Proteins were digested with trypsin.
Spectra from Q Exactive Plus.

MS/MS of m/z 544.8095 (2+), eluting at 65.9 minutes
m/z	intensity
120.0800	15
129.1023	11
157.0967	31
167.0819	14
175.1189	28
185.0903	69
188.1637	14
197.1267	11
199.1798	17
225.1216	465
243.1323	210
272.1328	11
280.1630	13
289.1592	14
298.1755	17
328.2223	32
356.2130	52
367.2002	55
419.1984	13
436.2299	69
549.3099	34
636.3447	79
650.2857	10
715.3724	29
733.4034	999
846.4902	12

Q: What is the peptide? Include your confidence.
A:
  [Acetyl]-SLIPSIFGGR, probability 99%

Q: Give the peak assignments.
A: 175.1189 y_1 | 289.1592 y_3 | 436.2299 y_4 | 549.3099 y_5 | 636.3447 y_6 | 733.4034 y_7 | 367.2002 y_7 2+ | 846.4902 y_8 | 243.1323 b_2 | 356.2130 b_3 | 272.1328 y_3-NH3 | 419.1984 y_4-NH3 | 225.1216 b_2-H2O | 328.2223 a_3 | 157.0967 int PS-CO | 167.0819 int PS-H2O | 185.0903 int PS | 280.1630 int IPS-H2O | 298.1755 int IPS | 120.0800 imm. F

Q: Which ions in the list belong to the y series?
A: y1, y3, y4, y5, y6, y7 and y8.

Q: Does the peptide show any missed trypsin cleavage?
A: Count: 0.

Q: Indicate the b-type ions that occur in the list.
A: b2 and b3.